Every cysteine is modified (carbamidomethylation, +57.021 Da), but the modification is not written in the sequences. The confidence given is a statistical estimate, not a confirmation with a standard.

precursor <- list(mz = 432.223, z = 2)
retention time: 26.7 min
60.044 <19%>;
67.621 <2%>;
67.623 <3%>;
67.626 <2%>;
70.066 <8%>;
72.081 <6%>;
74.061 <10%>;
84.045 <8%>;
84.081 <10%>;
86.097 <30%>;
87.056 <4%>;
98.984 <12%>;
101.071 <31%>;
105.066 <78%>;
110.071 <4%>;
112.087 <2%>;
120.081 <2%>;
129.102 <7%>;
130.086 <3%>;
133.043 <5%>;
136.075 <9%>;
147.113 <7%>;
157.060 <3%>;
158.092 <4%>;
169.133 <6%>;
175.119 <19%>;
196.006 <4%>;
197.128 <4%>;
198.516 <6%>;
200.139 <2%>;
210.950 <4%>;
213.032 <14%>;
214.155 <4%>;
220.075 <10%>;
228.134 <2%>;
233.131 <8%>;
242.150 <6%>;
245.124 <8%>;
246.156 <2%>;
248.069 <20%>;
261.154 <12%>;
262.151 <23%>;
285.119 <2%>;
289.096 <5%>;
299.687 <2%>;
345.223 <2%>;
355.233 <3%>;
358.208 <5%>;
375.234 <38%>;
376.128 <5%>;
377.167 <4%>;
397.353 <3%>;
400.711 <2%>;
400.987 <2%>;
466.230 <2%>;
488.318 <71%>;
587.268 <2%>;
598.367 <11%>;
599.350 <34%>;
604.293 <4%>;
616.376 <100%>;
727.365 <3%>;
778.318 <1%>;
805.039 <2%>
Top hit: SCQLISR
Probability correct: 99%
Other candidates: none in contention
Modified residues: only the fixed ones; Monoisotopic mass: 862.4331 Da; Explained intensity: 64%; Backbone bonds with an ion: 5 of 6; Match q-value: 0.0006; Organism: Schistosoma mansoni; Observed mass: 862.431 Da
What each peak is: 60.044 (a1+), 84.045 (immonium Q-NH3), 86.097 (immonium L/I), 101.071 (immonium Q), 112.087 (immonium R-NH3), 133.043 (immonium C(cam)), 158.092 (y1-NH3+), 175.119 (y1+), 214.155 (int. QL-CO), 220.075 (a2+), 242.150 (int. QL), 245.124 (y2-NH3+), 248.069 (b2+), 262.151 (y2+), 289.096 (int. CQ), 299.687 (y5-H2O++), 355.233 (int. QLI), 358.208 (y3-NH3+), 375.234 (y3+), 376.128 (b3+), 488.318 (y4+), 598.367 (y5-H2O+), 599.350 (y5-NH3+), 616.376 (y5+)

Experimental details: Sample organism: Schistosoma mansoni. Dissected worm fragments were sonicated, denatured with RapiGest, reduced, alkylated and trypsin-digested; 700 ng of peptides per run were separated over a 90 min gradient on a Q Exactive HF in positive mode with Top16 DDA. Sample conditions: material: esophageal fragment of adult worm; time: adult, 45 days after mouse infection. Proteins were subjected to digestion with trypsin. The experiment used Q Exactive HF as its mass spectrometer.